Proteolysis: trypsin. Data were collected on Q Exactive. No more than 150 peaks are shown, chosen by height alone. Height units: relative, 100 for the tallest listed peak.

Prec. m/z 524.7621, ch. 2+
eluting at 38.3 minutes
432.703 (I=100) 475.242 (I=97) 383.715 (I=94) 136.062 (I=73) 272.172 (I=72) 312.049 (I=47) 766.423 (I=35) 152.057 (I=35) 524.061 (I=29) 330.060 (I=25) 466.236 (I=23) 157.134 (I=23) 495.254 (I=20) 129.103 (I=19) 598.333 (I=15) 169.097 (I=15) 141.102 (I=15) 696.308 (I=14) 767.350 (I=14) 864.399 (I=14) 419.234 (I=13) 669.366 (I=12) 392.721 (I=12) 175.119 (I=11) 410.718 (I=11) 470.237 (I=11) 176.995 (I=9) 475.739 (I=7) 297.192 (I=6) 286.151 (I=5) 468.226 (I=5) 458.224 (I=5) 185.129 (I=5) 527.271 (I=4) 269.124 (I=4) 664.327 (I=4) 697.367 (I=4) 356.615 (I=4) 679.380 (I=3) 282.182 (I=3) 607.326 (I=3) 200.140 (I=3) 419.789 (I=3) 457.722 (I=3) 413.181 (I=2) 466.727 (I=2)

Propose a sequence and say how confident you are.
1) LAPAKES(ph)PR	confident

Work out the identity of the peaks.
y7²⁺: 432.703
y7-H3PO4²⁺: 383.715
y2: 272.172
y7-H3PO4: 766.423
a2: 157.134
y5-H3PO4: 598.333
internal-AP: 169.097
internal-AP-CO: 141.102
y5: 696.308
y6: 767.350
y7: 864.399
y8-H3PO4²⁺: 419.234
y6-H3PO4: 669.366
y1: 175.119
y4-H3PO4: 470.237
internal-PAK: 297.192
y8²⁺: 468.226
b2: 185.129
b7-H3PO4: 679.380
b3: 282.182
internal-AK: 200.140

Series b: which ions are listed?
b2 and b3.

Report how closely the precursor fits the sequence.
The calculated value is m/z 524.7630, and the resulting error is -1.7 ppm.

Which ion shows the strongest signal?
The signal at m/z 432.703 corresponds to y7²⁺, namely the last 7 residues (PAKESPR), charge 2+.

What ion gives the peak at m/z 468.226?
m/z 468.226, ion y8²⁺, the last 8 residues (APAKESPR), charge 2+.